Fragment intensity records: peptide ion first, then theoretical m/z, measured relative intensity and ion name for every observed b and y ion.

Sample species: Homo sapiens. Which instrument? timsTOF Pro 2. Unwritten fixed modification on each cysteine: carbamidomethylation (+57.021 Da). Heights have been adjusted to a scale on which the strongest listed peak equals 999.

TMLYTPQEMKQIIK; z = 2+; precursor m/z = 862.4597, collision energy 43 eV
346.180 539 b3
501.340 200 y4
509.243 999 b4
610.291 200 b5
629.434 480 y5
1114.629 719 y9
1215.677 559 y10

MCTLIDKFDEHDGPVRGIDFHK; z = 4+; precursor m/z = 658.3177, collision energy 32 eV
292.078 174 b2
393.126 650 b3
431.240 809 y3
505.246 159 b8 2+
506.210 634 b4
534.801 539 y9 2+
563.312 460 y10 2+
659.351 396 y5
689.355 491 y12 2+
716.373 190 y6
734.321 190 b6
884.924 999 y15 2+
948.971 682 y16 2+
1006.485 349 y17 2+
1063.027 650 y18 2+
1125.616 761 y10

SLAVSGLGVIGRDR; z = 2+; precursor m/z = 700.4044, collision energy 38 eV
272.160 461 b3
290.146 415 y2
371.229 200 b4
458.261 338 b5
503.268 999 y4
515.282 768 b6
628.366 200 b7
772.442 630 y7
942.548 430 y9
1029.580 753 y10
1110.663 338 b12
1128.648 169 y11
1199.686 538 y12
1225.690 369 b13

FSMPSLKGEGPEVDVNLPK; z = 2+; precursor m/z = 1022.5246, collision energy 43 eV
357.250 999 y3
471.293 434 y4
570.361 434 y5
784.456 207 y7
791.412 490 b7
848.433 471 b8
1034.498 509 b10
1196.616 471 y11
1253.637 452 y12
1260.593 509 b12
1474.688 698 b14

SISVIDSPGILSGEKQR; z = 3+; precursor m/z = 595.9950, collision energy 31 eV
201.123 500 b2
303.178 133 y2
409.230 244 y7 2+
431.272 122 y3
494.283 278 y9 2+
542.809 999 y10 2+
586.325 322 y11 2+
617.337 599 y5
643.839 611 y12 2+
700.381 488 y13 2+
702.367 111 b7
704.369 544 y6
793.431 322 y15 2+
817.453 266 y7
930.537 144 y8
987.558 488 y9
1084.611 122 y10
1171.643 411 y11
1286.670 433 y12

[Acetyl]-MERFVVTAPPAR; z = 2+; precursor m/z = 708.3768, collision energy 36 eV
440.262 671 y4
459.202 418 b3
511.299 611 y5
612.346 656 y6
705.339 149 b5
711.415 388 y7
905.455 999 b7
957.552 954 y9
976.492 910 b8
1241.635 984 b11
1242.695 686 y11

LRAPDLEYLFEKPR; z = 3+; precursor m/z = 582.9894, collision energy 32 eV
272.172 261 y2
341.230 250 b3
398.222 375 b7 2+
400.267 318 y3
476.766 114 y7 2+
479.753 238 b8 2+
529.309 999 y4
553.309 897 b5
666.393 681 b6
676.378 829 y5
789.462 579 y6
795.436 772 b7
952.525 295 y7
958.499 272 b8
1081.568 829 y8

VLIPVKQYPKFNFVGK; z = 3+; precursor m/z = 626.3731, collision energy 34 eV
204.134 444 y2
213.160 235 b2
303.203 320 y3
326.244 313 b3
420.242 405 y7 2+
450.271 366 y4
468.769 72 y8 2+
550.300 300 y9 2+
564.314 274 y5
614.330 183 y10 2+
678.377 470 y11 2+
711.382 751 y6
714.424 379 b12 2+
727.911 229 y12 2+
776.438 653 y13 2+
778.519 163 b7
832.980 614 y14 2+
839.477 170 y7
936.530 999 y8
941.582 65 b8
1038.635 144 b9
1099.594 398 y9
1227.652 78 y10
1355.747 209 y11
1454.815 170 y12
1551.868 65 y13

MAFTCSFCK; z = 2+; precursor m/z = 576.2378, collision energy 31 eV
307.143 430 y2
350.153 526 b3
454.212 763 y3
541.244 806 y4
701.275 719 y5
802.322 999 y6
949.391 612 y7
1020.428 236 y8